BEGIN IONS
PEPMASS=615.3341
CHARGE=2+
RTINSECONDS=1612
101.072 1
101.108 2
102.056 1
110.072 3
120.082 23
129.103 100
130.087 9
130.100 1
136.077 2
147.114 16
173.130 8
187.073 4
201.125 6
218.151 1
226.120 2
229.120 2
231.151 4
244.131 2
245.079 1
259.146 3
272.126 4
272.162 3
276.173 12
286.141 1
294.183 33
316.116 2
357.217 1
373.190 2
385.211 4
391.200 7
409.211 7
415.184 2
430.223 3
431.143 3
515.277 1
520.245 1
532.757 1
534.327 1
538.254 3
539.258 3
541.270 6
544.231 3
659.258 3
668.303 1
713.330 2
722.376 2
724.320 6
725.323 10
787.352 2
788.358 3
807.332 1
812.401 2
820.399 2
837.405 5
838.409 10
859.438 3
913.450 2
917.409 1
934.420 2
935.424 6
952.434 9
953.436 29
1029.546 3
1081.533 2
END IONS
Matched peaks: 101.108 (imm. K), 102.056 (imm. E), 110.072 (imm. H), 120.082 (imm. F), 129.103 (y1-H2O), 130.087 (y1-NH3), 147.114 (y1), 173.130 (a2), 201.125 (b2), 218.151 (y2), 272.162 (b3), 430.223 (y7++), 515.277 (y9++), 722.376 (y6), 859.438 (y7), 913.450 (b8), 1029.546 (y9)
Putative peptide: TVAVHFEEVAK
P(correct): 99%
Other candidates: -
Molecular formula: C56H88N14O17; Theoretical neutral mass: 1228.6452 Da; Matched intensity: 47%; Cleavages seen: 7 of 10; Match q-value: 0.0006; Protein: Afamin (AFM, P43652); Position in protein: 180-190; Measured neutral mass: 1228.654 Da; Order not shown by the fragments: T1-V2, F6-E8

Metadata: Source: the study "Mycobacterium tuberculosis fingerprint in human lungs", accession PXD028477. The study's record names Homo sapiens and Mycobacterium tuberculosis H37Rv. Sample conditions: material: exhaled breath condensate; extract: total protein, trypsin digest. The peptides come from proteins digested with trypsin. Spectrometer: Q Exactive HF-X.